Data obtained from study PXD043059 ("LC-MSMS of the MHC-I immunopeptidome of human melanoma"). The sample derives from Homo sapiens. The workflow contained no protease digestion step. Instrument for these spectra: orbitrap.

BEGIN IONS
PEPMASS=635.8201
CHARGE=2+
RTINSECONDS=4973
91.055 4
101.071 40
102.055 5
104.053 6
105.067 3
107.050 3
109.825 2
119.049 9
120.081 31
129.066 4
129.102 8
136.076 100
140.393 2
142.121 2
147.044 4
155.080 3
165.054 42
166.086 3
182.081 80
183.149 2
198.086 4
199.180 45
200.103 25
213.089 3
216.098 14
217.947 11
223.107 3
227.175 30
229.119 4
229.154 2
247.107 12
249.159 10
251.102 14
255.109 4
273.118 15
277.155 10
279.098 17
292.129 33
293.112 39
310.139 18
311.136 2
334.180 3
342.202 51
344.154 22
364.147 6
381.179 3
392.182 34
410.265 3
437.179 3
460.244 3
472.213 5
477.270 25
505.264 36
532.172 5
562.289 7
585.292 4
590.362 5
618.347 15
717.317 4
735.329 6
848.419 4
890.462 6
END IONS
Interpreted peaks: 182.081 y1+; 310.139 y2+; 381.179 y3+; 227.175 b2+; 342.202 b3+; 505.264 b4+; 618.347 b5+; 890.462 b8+; 292.129 y2-H2O+; 293.112 y2-NH3+; 364.147 y3-NH3+; 199.180 a2+; 477.270 a4+; 198.086 internal SQ-H2O; 200.103 internal QA; 216.098 internal SQ; 229.119 internal LD; 249.159 internal YI-CO; 251.102 internal DY-CO; 255.109 internal GSQ-H2O; 273.118 internal GSQ; 277.155 internal YI; 279.098 internal DY; 344.154 internal GSQA; 392.182 internal LDY; 101.071 imm(Q); 136.076 imm(Y)
Sequences that fit: {"LLDYIGSQAQY": 0.99}
Elemental formula: C58H87N13O19; Mass error: +1.2 ppm; Bond coverage: 7 of 10; From protein: DnaJ homolog subfamily C member 13 (DNAJC13, O75165); Residues: 1714-1724; Organism: Homo sapiens; Observed mass: 1269.626 Da